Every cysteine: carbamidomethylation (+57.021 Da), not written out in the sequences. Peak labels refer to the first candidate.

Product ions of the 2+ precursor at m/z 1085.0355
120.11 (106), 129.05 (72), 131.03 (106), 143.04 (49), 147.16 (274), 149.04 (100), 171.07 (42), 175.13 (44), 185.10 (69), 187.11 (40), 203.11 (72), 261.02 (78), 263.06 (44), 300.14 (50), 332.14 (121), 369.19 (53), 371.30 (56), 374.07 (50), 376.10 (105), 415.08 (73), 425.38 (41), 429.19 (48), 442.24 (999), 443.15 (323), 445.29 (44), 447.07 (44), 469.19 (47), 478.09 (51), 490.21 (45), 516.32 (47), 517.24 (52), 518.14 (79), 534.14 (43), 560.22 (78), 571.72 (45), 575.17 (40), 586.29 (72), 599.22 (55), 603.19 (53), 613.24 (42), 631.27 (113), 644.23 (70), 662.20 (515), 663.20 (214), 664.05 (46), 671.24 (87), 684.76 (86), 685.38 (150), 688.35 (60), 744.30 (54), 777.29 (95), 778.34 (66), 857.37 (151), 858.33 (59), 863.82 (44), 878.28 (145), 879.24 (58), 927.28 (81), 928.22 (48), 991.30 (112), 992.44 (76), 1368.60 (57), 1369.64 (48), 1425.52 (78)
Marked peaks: 175.13 = y(1) +R; 442.24 = y(4) +PGI; 671.24 = y(7) +GGD; 857.37 = y(9) +GE; 1368.60 = y(14); 684.76 = y(14)^2; 1425.52 = y(15) +G; 185.10 = b(2) +AL; 332.14 = b(3) +F; 445.29 = b(4) +L; 560.22 = b(5) +D; 631.27 = b(6) +A; 744.30 = b(7) +L; 1369.64 = b(14); 613.24 = b(6)-H2O; 603.19 = a(6); 120.11 = imm. F; 443.15 = y(4) M+1; 858.33 = y(9) M+1
Proposed peptide: ALFLDALGPPAMDGEGGDPGIR
Reliability: 99%
Not ruled out: none close
PTMs: none
Molecular formula: C95H149N25O31S
Precursor mass error: -0.3 ppm
Share of listed intensity explained: 41%
Bonds covered: 12 of 21
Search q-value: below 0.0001
Source protein: Inhibin alpha chain (Inha, Q04997)
Location: 37-58
Organism: Mus musculus
Residues the ladder does not order: A1-L2, P9-D13, G16-D18, P19-I21

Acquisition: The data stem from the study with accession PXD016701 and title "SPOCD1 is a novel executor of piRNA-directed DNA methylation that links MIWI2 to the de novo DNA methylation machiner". Sample source (organism): Mus musculus. The sample: material: foetal testis; time: embryonic day 16.5; genotype: Spocd1 HA-tagged (Spocd1HA/+); treatment: benzonase; extract: anti-HA immunoprecipitation. Enzyme used for proteolysis: trypsin. The instrument in this experiment was Orbitrap Fusion Lumos; ions were fragmented by HCD. Fragments were measured at unit resolution, so match them within 0.5 m/z.